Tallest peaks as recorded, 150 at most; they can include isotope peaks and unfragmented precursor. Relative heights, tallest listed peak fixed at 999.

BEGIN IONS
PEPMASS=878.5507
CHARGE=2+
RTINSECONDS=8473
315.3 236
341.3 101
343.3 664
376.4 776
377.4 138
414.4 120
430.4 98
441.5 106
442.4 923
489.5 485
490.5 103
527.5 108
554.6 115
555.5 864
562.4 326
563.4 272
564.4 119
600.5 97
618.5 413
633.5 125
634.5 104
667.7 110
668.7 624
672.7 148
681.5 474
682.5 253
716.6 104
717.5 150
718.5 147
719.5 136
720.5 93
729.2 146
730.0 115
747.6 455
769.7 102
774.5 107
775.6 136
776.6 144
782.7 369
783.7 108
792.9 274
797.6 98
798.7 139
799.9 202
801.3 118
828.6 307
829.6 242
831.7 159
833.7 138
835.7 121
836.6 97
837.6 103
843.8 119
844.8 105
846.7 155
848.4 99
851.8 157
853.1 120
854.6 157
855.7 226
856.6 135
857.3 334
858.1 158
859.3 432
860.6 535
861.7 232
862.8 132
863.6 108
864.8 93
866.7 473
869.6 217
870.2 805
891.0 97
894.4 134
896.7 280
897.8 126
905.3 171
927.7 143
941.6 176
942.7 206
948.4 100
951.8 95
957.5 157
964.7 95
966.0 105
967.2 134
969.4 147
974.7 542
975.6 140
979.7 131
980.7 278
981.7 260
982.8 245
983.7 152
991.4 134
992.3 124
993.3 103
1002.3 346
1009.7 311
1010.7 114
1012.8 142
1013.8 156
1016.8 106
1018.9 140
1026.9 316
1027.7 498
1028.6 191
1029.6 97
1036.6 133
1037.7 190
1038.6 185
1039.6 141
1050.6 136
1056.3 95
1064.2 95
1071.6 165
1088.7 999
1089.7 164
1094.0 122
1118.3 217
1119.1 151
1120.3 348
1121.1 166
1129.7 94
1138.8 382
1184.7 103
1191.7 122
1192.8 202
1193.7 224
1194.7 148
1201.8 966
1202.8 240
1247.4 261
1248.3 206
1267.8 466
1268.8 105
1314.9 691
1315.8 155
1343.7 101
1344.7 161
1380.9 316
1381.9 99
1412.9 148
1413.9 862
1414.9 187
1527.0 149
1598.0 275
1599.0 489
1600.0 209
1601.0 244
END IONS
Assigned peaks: 376.4 = y_1, 489.5 = y_2, 618.5 = y_3, 747.6 = y_4, 860.6 = y_5, 974.7 = y_6, 1088.7 = y_7, 1201.8 = y_8, 1314.9 = y_9, 1413.9 = y_10, 343.3 = b_1, 442.4 = b_2, 555.5 = b_3, 668.7 = b_4, 782.7 = b_5, 896.7 = b_6, 1009.7 = b_7, 1138.8 = b_8, 1267.8 = b_9, 1380.9 = b_10, 600.5 = y_3-H2O, 315.3 = a_1, 414.4 = a_2, 527.5 = a_3, 377.4 = y_1 isotope, 490.5 = y_2 isotope, 783.7 = b_5 isotope, 861.7 = y_5 isotope, 897.8 = b_6 isotope, 975.6 = y_6 isotope, 1010.7 = b_7 isotope, 1089.7 = y_7 isotope, 1202.8 = y_8 isotope, 1268.8 = b_9 isotope, 1315.8 = y_9 isotope, 1381.9 = b_10 isotope, 1414.9 = y_10 isotope
Possible identities:
1. [TMT6plex]-IVILNNLEELK[TMT6plex]	0.99
Chemical formula: C75[13C]8H144N16[15N]2O22; Mass error: -2.5 ppm; Matched intensity: 42%; Cleavages seen: 10 of 10; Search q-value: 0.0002; Observed mass: 1755.087 Da; Residues the ladder does not order: none

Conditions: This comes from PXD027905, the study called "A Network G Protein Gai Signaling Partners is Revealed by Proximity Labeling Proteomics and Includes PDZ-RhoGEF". The sample analysed here came from Homo sapiens. Proteins were subjected to digestion with trypsin. Fragmentation by CID; spectra measured on Orbitrap Fusion. MS2 resolution: low (0.5 m/z tolerance).